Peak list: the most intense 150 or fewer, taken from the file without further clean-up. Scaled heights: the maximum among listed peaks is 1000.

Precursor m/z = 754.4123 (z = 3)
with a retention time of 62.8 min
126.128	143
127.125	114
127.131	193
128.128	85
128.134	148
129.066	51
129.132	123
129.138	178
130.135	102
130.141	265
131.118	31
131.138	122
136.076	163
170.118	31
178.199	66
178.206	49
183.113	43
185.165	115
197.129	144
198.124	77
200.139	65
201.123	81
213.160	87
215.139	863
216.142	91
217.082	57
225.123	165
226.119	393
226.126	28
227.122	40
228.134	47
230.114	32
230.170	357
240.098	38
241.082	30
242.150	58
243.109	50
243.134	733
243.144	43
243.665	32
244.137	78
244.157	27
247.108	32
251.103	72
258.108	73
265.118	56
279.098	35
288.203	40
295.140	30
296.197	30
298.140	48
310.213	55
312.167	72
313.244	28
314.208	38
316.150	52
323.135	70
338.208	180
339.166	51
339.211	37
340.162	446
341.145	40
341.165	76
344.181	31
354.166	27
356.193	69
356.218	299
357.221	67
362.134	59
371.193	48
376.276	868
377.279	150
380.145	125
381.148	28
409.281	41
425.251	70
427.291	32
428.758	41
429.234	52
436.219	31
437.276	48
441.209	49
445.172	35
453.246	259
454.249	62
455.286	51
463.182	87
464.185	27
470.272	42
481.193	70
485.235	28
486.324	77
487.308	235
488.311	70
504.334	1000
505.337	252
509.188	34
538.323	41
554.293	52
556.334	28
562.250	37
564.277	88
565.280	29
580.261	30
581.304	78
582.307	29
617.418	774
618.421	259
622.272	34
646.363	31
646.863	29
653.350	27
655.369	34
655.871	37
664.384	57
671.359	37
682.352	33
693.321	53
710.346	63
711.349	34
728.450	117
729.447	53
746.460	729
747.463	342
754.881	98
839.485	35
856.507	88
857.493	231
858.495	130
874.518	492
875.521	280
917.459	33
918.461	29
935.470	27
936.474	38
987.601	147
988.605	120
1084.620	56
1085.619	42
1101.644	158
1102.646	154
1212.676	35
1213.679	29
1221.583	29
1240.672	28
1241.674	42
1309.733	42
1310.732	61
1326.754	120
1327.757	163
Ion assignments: 126.128 reporter ion, 127.125 reporter ion, 127.131 reporter ion, 128.128 reporter ion, 128.134 reporter ion, 129.132 reporter ion, 129.138 reporter ion, 130.135 reporter ion, 130.141 reporter ion, 131.138 reporter ion, 136.076 imm Y, 183.113 int(VT-H2O), 185.165 int(IV-CO), 198.124 int(PQ-CO), 200.139 int(NL-CO), 201.123 int(VT), 213.160 int(IV), 215.139 a2, 216.142 a2 13C, 217.082 int(TD), 225.123 b2-H2O, 226.119 int(PQ), 226.126 b2-H2O 13C, 227.122 int(PQ) 13C, 228.134 int(NL), 230.114 int(QE-CO), 230.170 tag ion, 240.098 int(QE-H2O), 242.150 int(LQ), 243.109 int(QN), 243.134 b2, 244.137 b2 13C, 244.157 y2-NH3^2, 247.108 int(YT-H2O), 251.103 int(DY-CO), 258.108 int(QE), 265.118 int(YT), 279.098 int(DY), 296.197 int(IVT-H2O), 298.140 int(VTD-H2O), 314.208 int(IVT), 316.150 int(VTD), 338.208 b3-H2O, 339.211 b3-H2O 13C, 340.162 int(PQN), 341.165 int(PQN) 13C, 356.193 int(QNL), 356.218 b3, 357.221 b3 13C, 362.134 int(TDY-H2O), 371.193 int(LQE), 376.276 y1, 377.279 y1 13C, 380.145 int(TDY), 381.148 int(TDY) 13C, 427.291 a4, 428.758 y5-H2O^2, 429.234 int(IVTD), 437.276 b4-H2O, 441.209 int(TPQN), 453.246 int(PQNL), 454.249 int(PQNL) 13C, 455.286 b4, 481.193 int(TDYT), 485.235 int(NLQE), 486.324 y2-H2O, 487.308 y2-NH3, 488.311 y2-NH3 13C, 504.334 y2, 505.337 y2 13C, 538.323 b5-H2O, 556.334 b5, 581.304 int(PQNLQ), 582.307 int(PQNLQ) 13C, 617.418 y3, 618.421 y3 13C, 653.350 b6-H2O, 655.369 y9-NH3^2, 655.871 y9-NH3^2 13C, 671.359 b6, 710.346 int(PQNLQE), 711.349 int(PQNLQE) 13C, 728.450 y4-H2O, 729.447 y4-H2O 13C, 746.460 y4, 747.463 y4 13C, 856.507 y5-H2O, 857.493 y5-NH3, 858.495 y5-NH3 13C, 874.518 y5, 875.521 y5 13C, 917.459 b8-H2O, 918.461 b8-H2O 13C, 935.470 b8, 987.601 y6, 988.605 y6 13C, 1084.620 y7-NH3, 1085.619 y7-NH3 13C, 1101.644 y7, 1102.646 y7 13C, 1212.676 y8-NH3, 1213.679 y8-NH3 13C, 1309.733 y9-NH3, 1310.732 y9-NH3 13C, 1326.754 y9, 1327.757 y9 13C
Interpretation: EIIVTDYTPQNLQELQK(tmt) - 99%
Monoisotopic mass: 2260.2154 Da
Precursor mass error: -0.1 ppm
Explained intensity: 88%
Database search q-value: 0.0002
Organism: Mus musculus
Measured neutral mass: 2260.215 Da

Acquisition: The sample was taken from Mus musculus. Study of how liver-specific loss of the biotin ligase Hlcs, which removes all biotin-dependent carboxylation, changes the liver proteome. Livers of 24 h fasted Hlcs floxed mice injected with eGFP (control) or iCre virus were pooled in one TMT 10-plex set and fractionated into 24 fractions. Sample conditions: run type: fraction series; material: liver; genotype: Hlcs floxed; time: 24 h fasted; tmt mix: eGFP-injected control and iCre-injected Hlcs liver knockout; fraction: 18. The protease here was trypsin. The peptide ions were fragmented by HCD; the mass spectrometer was Orbitrap Fusion Lumos.